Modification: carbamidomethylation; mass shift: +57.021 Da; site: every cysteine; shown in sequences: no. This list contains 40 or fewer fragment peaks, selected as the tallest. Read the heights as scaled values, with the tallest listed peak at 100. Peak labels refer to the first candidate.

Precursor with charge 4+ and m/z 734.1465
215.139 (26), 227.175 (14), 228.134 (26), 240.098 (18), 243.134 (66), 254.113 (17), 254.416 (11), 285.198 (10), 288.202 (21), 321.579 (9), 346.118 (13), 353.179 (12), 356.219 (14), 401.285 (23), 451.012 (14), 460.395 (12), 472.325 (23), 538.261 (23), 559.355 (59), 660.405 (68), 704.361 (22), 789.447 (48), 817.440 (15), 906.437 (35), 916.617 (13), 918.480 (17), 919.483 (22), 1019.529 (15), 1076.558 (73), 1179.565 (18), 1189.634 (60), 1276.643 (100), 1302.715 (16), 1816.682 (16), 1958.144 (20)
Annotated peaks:
- y2+ +LR, 288.202
- y3+ +I, 401.285
- y4+ +A, 472.325
- y5+ +S, 559.355
- y6+ +T, 660.405
- y7+ +E, 789.447
- y8+ +E, 918.480
- y11+ +SSS, 1179.565
- y12+ +P, 1276.643
- b2+ +NI, 228.134
- b8+, 906.437
- b9+ +L, 1019.529
- b10+ +G, 1076.558
- b11+ +L, 1189.634
- b12+ +L, 1302.715
- y10-NH3++, 538.261
- int IE-CO, 215.139
- int LL, 227.175
- int IE, 243.134
- int SEE, 346.118
- int LIE, 356.219
Call: NIALHDNQLGLLIEIPSSSEETSAILR
Match confidence: almost certain, 99%
Modifications: none | Calculated mass: 2932.5506 Da | Backbone bonds with an ion: 15 of 26 | Measured neutral mass: 2932.557 Da

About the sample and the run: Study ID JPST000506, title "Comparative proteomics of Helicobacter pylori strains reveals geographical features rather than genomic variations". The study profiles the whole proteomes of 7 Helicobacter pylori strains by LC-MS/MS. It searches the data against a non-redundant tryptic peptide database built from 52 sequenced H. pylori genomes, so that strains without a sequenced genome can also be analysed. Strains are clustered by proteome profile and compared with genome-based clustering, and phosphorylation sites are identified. Recorded for this sample: organism: Helicobacter pylori. Peptides were produced with trypsin as the protease.